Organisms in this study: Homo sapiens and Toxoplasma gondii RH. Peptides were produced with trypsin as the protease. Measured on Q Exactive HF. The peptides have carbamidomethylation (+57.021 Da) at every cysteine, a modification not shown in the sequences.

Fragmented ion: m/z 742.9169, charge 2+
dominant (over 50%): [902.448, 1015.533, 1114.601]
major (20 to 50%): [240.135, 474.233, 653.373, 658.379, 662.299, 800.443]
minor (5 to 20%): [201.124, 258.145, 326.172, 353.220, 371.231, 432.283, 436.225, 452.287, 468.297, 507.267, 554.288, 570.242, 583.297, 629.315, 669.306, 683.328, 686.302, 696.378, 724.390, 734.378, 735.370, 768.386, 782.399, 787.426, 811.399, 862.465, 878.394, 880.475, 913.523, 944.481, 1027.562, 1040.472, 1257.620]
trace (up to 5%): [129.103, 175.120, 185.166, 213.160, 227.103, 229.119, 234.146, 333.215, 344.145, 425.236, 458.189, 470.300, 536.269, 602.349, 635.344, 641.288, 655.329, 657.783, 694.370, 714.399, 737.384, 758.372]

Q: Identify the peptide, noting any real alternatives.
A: GTVLVIDEPEVVSK
Posterior probability: 99%
Alternative assignments: none

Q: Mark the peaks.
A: 234.146 -> y2, 333.215 -> y3, 432.283 -> y4, 658.379 -> y6, 787.426 -> y7, 902.448 -> y8, 1015.533 -> y9, 1114.601 -> y10, 714.399 -> y13 2+, 258.145 -> b3, 371.231 -> b4, 470.300 -> b5, 129.103 -> y1-H2O, 240.135 -> b3-H2O, 353.220 -> b4-H2O, 452.287 -> b5-H2O, 185.166 -> int(VL-CO), 201.124 -> int(TV), 213.160 -> int(VL), 227.103 -> int(EP), 229.119 -> int(ID), 326.172 -> int(PEV)

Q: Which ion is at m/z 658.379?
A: That peak, m/z 658.379, is y6: the last 6 residues (PEVVSK), charge 1+.

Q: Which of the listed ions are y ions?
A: y2, y3, y4, y6, y7, y8, y9, y10 and y13.

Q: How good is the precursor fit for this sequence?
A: Theoretical m/z = 742.9140, thus error = +4.0 ppm.

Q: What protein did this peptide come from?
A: Putative alanine racemase (BN1205_022210, A0A0F7UXR1, Toxoplasma gondii), residues 564 to 577.